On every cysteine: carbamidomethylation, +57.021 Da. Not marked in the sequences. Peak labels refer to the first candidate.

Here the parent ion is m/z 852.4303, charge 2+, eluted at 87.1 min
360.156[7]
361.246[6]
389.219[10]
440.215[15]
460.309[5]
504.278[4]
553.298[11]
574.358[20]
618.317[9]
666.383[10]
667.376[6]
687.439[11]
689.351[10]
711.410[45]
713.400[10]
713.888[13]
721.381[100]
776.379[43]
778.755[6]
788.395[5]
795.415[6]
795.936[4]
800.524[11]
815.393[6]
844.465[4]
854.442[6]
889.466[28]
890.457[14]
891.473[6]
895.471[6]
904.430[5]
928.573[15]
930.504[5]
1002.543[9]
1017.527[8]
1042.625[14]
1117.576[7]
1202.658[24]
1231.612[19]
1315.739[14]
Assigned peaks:
y5 618.317
y6 689.351
y7 776.379
y8 889.466
y9 1002.543
y10 1117.576
y11 1231.612
y13++ 721.381
b3 360.156
b7 815.393
internal PIND 440.215
internal PINDL 553.298
internal PINDLL 666.383
Match: DFPINDLLSANELDK - 0.99
Modified residues: none; Theoretical neutral mass: 1702.8414 Da; Error: +2.7 ppm; Backbone bonds with an ion: 9 of 14; Stretches of unproven order: D1-F2, N11-K15

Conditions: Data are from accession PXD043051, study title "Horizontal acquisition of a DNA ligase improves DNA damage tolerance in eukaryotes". This one is from Adineta vaga. Sample conditions: material: whole animal soluble protein extract. Proteins were digested with trypsin. Data were collected on timsTOF Pro.